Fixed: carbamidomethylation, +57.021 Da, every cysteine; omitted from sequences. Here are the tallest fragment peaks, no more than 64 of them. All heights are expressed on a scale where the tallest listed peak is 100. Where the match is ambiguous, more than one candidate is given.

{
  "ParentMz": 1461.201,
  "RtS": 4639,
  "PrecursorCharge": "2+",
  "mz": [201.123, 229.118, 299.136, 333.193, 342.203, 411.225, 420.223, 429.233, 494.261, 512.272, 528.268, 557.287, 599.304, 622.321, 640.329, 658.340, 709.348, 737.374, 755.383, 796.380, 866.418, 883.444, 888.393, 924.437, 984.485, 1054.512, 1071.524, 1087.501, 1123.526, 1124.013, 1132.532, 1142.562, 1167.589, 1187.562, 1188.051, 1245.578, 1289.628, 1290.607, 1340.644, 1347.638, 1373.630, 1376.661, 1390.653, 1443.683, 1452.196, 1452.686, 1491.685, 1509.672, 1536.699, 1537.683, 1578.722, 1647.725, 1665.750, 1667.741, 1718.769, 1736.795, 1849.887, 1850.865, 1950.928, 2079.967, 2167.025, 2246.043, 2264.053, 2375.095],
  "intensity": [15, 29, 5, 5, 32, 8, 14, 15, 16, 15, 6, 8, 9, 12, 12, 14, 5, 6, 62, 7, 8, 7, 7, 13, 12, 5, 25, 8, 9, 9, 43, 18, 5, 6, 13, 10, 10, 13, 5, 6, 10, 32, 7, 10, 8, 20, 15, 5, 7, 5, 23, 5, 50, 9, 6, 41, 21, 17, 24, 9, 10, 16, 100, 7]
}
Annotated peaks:
a2+ 201.123
b2+ 229.118
y2+ 333.193
b3+ 342.203
b4-H2O+ 411.225
y3+ 420.223
b4+ 429.233
b5-H2O+ 512.272
int PSETL 528.268
y4+ 557.287
int PSETLA 599.304
b6-H2O+ 640.329
b6+ 658.340
b7-H2O+ 737.374
b7+ 755.383
y7-NH3+ 866.418
y7+ 883.444
y8+ 984.485
b10-H2O+ 1054.512
y9+ 1071.524
y21-H2O++ 1123.526
y21-NH3++ 1124.013
y21++ 1132.532
y10+ 1142.562
b11-H2O+ 1167.589
y22-H2O++ 1187.562
y22-NH3++ 1188.051
y11+ 1289.628
y24++ 1290.607
y12+ 1376.661
precursor-H2O++ 1452.196
precursor-NH3++ 1452.686
y13+ 1491.685
y14+ 1578.722
y15-H2O+ 1647.725
y15+ 1665.750
y16-H2O+ 1718.769
y16+ 1736.795
y17+ 1849.887
b18+ 1850.865
y18+ 1950.928
y19+ 2079.967
b21+ 2167.025
b22-H2O+ 2246.043
b22+ 2264.053
y22-NH3+ 2375.095
Peptide: DLLSTQPSETLASSDSFASTQPTHSWK (confidence 0.99)
PTMs: none
Calculated monoisotopic mass: 2920.3727 Da
Matched intensity: 85%
Backbone bonds with an ion: 23 of 26
Organism: Homo sapiens

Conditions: The biological source of the sample is Homo sapiens. The peptides result from digestion with trypsin. The fragmentation method was HCD, and the measurements were made on Q Exactive HF.